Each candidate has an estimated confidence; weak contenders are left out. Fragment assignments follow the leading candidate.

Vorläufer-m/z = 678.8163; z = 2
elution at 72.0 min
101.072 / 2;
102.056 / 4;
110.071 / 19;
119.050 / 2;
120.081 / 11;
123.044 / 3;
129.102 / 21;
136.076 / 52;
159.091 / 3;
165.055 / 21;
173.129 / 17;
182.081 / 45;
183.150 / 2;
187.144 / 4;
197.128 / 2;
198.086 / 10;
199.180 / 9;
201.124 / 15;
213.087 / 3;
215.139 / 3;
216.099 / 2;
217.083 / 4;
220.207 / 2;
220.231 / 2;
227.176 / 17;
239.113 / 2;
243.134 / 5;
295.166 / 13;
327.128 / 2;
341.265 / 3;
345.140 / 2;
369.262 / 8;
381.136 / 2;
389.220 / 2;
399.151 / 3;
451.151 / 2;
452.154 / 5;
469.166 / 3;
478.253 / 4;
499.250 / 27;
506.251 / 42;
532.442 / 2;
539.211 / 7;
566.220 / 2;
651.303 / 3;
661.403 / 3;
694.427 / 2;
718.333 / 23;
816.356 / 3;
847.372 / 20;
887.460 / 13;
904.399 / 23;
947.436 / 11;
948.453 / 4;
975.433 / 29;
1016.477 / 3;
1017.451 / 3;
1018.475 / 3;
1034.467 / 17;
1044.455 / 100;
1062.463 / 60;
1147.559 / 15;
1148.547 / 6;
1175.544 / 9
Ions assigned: 182.081 -> y_1; 295.166 -> y_2; 506.251 -> b_3; 718.333 -> b_5; 847.372 -> b_6; 904.399 -> b_7; 975.433 -> b_8; 1062.463 -> b_9; 1175.544 -> b_10; 1044.455 -> b_9-H2O; 478.253 -> a_3; 947.436 -> a_8; 1034.467 -> a_9; 1147.559 -> a_10; 173.129 -> internal-SL-CO; 198.086 -> internal-GAS-H2O; 201.124 -> internal-SL; 213.087 -> internal-PD; 216.099 -> internal-GAS; 345.140 -> internal-EGAS; 399.151 -> internal-PDEG; 102.056 -> imm. E; 136.076 -> imm. Y; 159.091 -> imm. W
Best hit: RYWPDEGASLY (confidence 99%)
Monoisotopic mass: 1355.6146 Da
Precursor mass error: +2.5 ppm
Intensity explained: 69%
Bond coverage: 7 of 10
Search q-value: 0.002
Protein: Receptor-type tyrosine-protein phosphatase-like N (PTPRN, Q16849)
Precursor neutral mass: 1355.618 Da

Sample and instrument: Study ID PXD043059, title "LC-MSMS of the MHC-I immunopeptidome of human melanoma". organism=Homo sapiens. Sample details: extract: MHC class I immunoprecipitated peptides. Proteolytic digestion was not part of the sample preparation. Mass spectrometer: orbitrap.